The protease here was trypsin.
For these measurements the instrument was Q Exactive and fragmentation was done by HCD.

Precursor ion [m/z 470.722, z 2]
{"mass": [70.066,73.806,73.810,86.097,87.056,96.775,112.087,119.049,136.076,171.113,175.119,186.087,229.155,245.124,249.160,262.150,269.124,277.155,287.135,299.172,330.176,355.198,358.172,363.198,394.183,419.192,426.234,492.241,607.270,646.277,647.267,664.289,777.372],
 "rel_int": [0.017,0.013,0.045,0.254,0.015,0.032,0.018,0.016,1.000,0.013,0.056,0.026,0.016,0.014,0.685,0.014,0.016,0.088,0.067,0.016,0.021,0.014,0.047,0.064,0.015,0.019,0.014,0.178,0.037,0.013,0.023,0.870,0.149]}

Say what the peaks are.
y1	175.119
y2	262.150
y3	363.198
y4	492.241
y5	607.270
y6	664.289
y7	777.372
b2	277.155
y2-NH3	245.124
y6-H2O	646.277
y6-NH3	647.267
a2	249.160
int LG	171.113
immonium L/I	86.097
immonium R-NH3	112.087
immonium Y	136.076

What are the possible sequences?
  YLGDETSR (99%)

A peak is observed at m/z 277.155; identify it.
m/z 277.155 is b2: the first 2 residues (YL), charge 1+.

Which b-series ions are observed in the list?
b2.